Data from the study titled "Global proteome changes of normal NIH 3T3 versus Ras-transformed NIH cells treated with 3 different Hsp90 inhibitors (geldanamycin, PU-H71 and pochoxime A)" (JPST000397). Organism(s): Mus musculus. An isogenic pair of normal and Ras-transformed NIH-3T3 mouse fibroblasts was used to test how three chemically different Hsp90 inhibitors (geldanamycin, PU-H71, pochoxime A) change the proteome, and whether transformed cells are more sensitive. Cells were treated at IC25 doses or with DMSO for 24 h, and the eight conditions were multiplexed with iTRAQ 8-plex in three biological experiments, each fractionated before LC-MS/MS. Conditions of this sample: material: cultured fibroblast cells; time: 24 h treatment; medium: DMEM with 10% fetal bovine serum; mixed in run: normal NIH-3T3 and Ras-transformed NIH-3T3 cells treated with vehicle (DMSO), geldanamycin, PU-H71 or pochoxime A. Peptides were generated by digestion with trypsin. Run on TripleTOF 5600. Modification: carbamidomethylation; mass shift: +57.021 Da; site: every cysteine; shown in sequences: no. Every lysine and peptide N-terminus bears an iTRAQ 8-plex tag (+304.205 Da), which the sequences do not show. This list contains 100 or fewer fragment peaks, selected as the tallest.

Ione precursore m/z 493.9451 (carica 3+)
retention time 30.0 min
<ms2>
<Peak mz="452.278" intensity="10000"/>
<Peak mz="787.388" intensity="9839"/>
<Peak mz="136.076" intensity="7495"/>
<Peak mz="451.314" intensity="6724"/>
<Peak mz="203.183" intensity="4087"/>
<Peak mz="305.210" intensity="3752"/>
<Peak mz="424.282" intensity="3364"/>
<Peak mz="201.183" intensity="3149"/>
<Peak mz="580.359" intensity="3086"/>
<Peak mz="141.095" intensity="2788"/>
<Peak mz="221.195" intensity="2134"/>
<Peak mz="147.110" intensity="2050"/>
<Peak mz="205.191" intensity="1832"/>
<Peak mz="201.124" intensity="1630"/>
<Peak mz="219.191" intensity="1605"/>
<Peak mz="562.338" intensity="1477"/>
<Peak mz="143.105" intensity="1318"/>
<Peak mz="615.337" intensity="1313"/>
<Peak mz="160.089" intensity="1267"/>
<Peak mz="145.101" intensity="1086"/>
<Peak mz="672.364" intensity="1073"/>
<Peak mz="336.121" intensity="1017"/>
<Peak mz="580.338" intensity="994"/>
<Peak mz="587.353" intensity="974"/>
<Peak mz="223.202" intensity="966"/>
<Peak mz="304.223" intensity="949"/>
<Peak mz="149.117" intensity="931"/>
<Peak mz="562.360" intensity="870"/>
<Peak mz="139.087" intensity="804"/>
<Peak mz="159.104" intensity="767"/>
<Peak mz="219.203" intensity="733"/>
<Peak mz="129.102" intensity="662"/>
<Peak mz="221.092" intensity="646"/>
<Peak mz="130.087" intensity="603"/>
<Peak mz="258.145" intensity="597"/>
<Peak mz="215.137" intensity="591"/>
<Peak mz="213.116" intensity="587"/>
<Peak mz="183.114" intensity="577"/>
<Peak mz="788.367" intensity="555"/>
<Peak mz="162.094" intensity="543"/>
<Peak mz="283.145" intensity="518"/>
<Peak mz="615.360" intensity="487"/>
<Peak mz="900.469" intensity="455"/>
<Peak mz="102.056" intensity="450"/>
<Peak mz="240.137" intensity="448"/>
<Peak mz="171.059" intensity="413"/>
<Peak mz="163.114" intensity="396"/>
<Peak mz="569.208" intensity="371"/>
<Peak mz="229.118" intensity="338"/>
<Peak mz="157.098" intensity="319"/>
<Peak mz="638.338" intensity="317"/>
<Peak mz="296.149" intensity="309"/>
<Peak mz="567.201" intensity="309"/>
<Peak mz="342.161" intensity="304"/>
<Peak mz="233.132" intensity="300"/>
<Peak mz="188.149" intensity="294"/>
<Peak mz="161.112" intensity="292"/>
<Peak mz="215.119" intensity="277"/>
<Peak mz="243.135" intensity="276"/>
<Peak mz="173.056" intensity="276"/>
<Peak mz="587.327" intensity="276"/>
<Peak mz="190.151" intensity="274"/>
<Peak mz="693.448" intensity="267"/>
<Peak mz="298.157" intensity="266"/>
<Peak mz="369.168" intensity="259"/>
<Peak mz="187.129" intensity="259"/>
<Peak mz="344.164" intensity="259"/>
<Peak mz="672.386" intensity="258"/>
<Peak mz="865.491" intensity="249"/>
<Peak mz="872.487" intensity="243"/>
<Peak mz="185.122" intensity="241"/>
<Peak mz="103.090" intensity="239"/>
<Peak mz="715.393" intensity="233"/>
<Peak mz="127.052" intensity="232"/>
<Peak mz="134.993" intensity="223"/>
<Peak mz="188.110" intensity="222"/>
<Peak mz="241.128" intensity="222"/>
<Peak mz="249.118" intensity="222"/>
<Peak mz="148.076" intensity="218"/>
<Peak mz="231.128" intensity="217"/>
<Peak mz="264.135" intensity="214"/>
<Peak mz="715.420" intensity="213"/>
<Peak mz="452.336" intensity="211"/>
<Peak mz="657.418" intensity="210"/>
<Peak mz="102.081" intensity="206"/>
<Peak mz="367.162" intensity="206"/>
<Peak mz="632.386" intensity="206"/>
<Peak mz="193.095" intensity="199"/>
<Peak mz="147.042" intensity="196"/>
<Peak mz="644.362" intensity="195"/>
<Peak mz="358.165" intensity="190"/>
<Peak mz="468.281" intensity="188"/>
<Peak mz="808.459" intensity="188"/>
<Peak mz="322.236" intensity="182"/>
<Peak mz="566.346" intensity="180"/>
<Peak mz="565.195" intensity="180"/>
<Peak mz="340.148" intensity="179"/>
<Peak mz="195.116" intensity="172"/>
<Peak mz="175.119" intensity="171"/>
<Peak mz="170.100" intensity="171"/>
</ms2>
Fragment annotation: immonium E = 102.056, immonium Y = 136.076, internal-GD = 173.056, internal-YG-CO = 193.095, internal-DL-CO = 201.124, internal-YG = 221.092, internal-DL = 229.118, intact tag = 305.210, a1 = 424.282, y1 = 451.314, b1 = 452.278, y2-H2O = 562.338, y2 = 580.359, a2 = 587.353, b2 = 615.337, a3 = 644.362, b3 = 672.364, y3 = 693.448, b4 = 787.388, y4 = 808.459, y5 = 865.491, b5 = 900.469
Peptide matches:
1. FYGDLEK [0.99]
Monoisotopic mass: 1478.8231 Da; Explained intensity: 53%; Bond coverage: 6 of 6; From protein: Calreticulin (Calr, P14211); Residues: 56-62; Species: Mus musculus; Measured neutral mass: 1478.813 Da; Residues whose order the peaks leave open: none